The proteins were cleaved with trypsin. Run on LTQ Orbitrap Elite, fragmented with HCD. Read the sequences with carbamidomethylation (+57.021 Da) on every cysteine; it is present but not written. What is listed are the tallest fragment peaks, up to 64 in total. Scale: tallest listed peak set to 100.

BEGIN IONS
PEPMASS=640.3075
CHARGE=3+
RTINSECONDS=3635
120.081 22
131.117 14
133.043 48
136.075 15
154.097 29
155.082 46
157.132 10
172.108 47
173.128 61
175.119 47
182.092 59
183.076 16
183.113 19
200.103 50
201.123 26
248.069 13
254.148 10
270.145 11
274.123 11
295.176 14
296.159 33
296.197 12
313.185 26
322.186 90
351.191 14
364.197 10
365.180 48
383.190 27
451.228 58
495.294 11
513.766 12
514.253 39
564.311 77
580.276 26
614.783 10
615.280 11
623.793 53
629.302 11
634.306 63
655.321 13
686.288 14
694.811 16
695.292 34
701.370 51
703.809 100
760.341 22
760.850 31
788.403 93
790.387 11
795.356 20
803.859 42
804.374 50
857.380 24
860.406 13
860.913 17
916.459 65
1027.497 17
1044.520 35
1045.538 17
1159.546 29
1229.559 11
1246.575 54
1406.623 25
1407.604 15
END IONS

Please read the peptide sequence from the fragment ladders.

With a charge of 3+, the precursor at m/z 640.3075 amounts to 1917.901 Da as a neutral molecule.

y series from the C-terminal end, starting value H2O + H+ (19.018):
y1 175.119: +156.101 = R
y2 322.186: +147.067 = F
y3 451.228: +129.042 = E
y4 564.311: +113.083 = L/I
y5 701.370: +137.059 = H
y6 788.403: +87.033 = S
y7 916.459: +128.056 = Q
y8 1044.520: +128.061 = Q
y9 1159.546: +115.026 = D
y10 1246.575: +87.029 = S
y11 1406.623: +160.048 = C(+57.02)
Intact peptide (MH+) less the final y ion: 512.28 = an unread stretch

The b series is read from the N-terminus and starts from a proton (1.007):
b2 200.103: +199.096 = a gap (could be A + Q, in either order)
b3 313.185: +113.082 = L/I

From b 313.185, y 1406.623 and the neutral mass: 200.11 = a gap (could be L/I + S, or T + V, in either order)

Together the steps give [199.096]L[200.11]CSDQQSHLEFR, with each open stretch written as its mass. I and L are not distinguished.

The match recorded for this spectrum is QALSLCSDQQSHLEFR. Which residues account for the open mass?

The gap of 199.096 is QA, calculated 199.096.
The gap of 200.11 is SL, calculated 200.116.
The peptide's calculated mass is 1917.900 Da.

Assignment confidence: firm, 99%
Marked peaks: imm F 120.081, imm C(cam) 133.043, a2 172.108, internal LS-CO 173.128, y1 175.119, b2-H2O 182.092, b2-NH3 183.076, internal LS-H2O 183.113, b2 200.103, internal LS 201.123, internal CS 248.069, internal LC 274.123, b3-H2O 295.176, b3-NH3 296.159, b3 313.185, y2 322.186, y5(2+) 351.191, b4-NH3 383.190, y3 451.228, b5-H2O 495.294, y8-NH3(2+) 514.253, y4 564.311, y9(2+) 580.276, y10-H2O(2+) 614.783, y10-NH3(2+) 615.280, y10(2+) 623.793, precursor-H2O(3+) 634.306, b6-H2O 655.321, y11-NH3(2+) 695.292, y5 701.370, y11(2+) 703.809, y12(2+) 760.341, y12(2+) iso1 760.850, y6 788.403, y13-NH3(2+) 795.356, y13(2+) 803.859, b8-H2O 857.380, y14(2+) 860.406, y14(2+) iso1 860.913, y7 916.459, y8-NH3 1027.497, y8 1044.520, y9 1159.546, y10-NH3 1229.559, y10 1246.575, y11 1406.623